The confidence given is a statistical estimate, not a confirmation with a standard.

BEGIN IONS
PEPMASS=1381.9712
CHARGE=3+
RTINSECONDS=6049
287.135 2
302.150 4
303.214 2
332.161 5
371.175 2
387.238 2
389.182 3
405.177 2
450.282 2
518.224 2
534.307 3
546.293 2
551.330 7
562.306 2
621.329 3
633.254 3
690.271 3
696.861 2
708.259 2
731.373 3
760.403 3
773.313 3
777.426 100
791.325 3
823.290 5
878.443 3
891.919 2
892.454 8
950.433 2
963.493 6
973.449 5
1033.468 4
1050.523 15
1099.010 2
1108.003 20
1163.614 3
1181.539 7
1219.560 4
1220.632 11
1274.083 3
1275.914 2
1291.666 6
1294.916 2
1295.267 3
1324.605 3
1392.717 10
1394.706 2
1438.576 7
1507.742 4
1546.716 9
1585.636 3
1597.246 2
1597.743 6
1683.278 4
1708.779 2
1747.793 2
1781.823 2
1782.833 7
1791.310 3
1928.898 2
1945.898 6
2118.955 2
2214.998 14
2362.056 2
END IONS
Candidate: FLGPFSEGDTPAYLTGEFPGDYGW(diox)DTAGLSADPETFKR (0.90)
Mods: dioxidation on W24
Molecular formula: C189H263N43O63
Monoisotopic mass: 4142.8698 Da
Intensity explained: 78%
Cleavages seen: 19 of 37
Precursor neutral mass: 4142.892 Da
Order not shown by the fragments: F1-F5, S6-D9, T10-A12, Y13-E17, P19-D21, G23-W24, P33-E34, K37-R38
Ions assigned: int GPF at 302.150, y2 at 303.214, int PFS at 332.161, int GPFS at 389.182, y3 at 450.282, int PFSEG at 518.224, y4-NH3 at 534.307, int PAYLT at 546.293, y4 at 551.330, b5 at 562.306, int PFSEGD at 633.254, y13^2+ at 696.861, int PGDYGW(diox) at 708.259, y6-NH3 at 760.403, y6 at 777.426, y16^2+ at 891.919, y7 at 892.454, b9 at 950.433, y8 at 963.493, y17^2+ at 973.449, b10-H2O at 1033.468, y9 at 1050.523, y20^2+ at 1108.003, y10 at 1163.614, y21^2+ at 1181.539, b12 at 1219.560, y11 at 1220.632, y12 at 1291.666, y13 at 1392.717, y14 at 1507.742, y29^2+ at 1597.743, y15-NH3 at 1708.779, b17 at 1782.833, y17 at 1945.898, y20 at 2214.998, b22 at 2362.056

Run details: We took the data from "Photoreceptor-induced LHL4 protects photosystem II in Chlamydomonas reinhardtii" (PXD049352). organism=Chlamydomonas reinhardtii. The digesting enzyme was trypsin. MS/MS acquired on Orbitrap Exploris 480.